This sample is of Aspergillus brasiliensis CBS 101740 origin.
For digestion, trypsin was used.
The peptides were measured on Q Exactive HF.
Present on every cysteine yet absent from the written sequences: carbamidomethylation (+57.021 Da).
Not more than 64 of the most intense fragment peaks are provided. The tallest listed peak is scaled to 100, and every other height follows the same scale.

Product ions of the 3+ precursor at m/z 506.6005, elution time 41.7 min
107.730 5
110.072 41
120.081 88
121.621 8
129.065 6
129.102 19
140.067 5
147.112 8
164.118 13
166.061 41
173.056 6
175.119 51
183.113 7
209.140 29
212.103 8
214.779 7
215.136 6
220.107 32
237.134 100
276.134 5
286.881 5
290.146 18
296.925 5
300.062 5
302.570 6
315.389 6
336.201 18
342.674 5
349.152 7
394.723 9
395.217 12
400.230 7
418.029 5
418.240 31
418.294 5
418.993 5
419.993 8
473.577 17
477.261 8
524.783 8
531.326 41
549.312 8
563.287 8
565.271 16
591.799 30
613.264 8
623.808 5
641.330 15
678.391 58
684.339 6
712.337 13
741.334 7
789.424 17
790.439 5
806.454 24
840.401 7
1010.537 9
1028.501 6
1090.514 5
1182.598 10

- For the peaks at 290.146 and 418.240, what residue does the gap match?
  Gap 128.094: lysine (K), residue mass 128.095.

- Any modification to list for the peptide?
  No, none to report.

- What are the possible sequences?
  1. VHVGDGFQFLKDR (prob. 99%)

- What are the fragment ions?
  175.119  y1+ +R
290.146  y2+ +D
418.240  y3+ +K
531.326  y4+ +L
678.391  y5+ +F
806.454  y6+ +Q
477.261  y7++ +F
1010.537  y8+ +G
563.287  y9++ +D
1182.598  y10+ +G
591.799  y10++
641.330  y11++ +V
473.577  y12+++ +H
237.134  b2+ +VH
336.201  b3+ +V
565.271  b6+ +GDG
712.337  b7+ +F
840.401  b8+ +Q
400.230  y3-H2O+
789.424  y6-NH3+
394.723  y6-H2O++
395.217  y6-NH3++
209.140  a2+
173.056  internal GD
276.134  internal FQ
110.072  imm H
120.081  imm F